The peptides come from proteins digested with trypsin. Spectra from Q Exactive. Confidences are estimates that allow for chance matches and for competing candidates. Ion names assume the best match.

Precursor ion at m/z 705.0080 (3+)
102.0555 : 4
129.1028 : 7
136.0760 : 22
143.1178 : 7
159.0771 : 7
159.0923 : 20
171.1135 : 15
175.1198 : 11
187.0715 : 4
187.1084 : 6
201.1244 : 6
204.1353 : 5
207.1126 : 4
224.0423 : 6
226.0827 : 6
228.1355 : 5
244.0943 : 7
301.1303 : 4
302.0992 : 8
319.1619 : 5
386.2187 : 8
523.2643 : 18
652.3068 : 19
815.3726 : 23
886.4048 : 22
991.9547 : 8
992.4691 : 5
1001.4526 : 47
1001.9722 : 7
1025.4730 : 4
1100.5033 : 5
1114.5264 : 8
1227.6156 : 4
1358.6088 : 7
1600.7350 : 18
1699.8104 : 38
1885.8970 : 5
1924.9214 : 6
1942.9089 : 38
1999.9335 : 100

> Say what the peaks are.
* 175.12 = y_1
* 523.26 = y_4
* 652.31 = y_5
* 815.37 = y_6
* 886.40 = y_7
* 1100.50 = y_9
* 1600.74 = y_13
* 1699.81 = y_14
* 1885.90 = y_15
* 1942.91 = y_16
* 1999.93 = y_17
* 171.11 = b_2
* 228.14 = b_3
* 1227.62 = b_11
* 991.95 = y_17-NH3²⁺
* 143.12 = a_2
* 159.08 = DA-CO internal
* 187.07 = DA internal
* 201.12 = TV internal
* 226.08 = EN-H2O internal
* 244.09 = EN internal
* 301.13 = GGW internal
* 102.06 = E immonium
* 136.08 = Y immonium
* 159.09 = W immonium

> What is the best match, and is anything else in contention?
IGGWVNRETVDAYENYAR (prob. 0.99)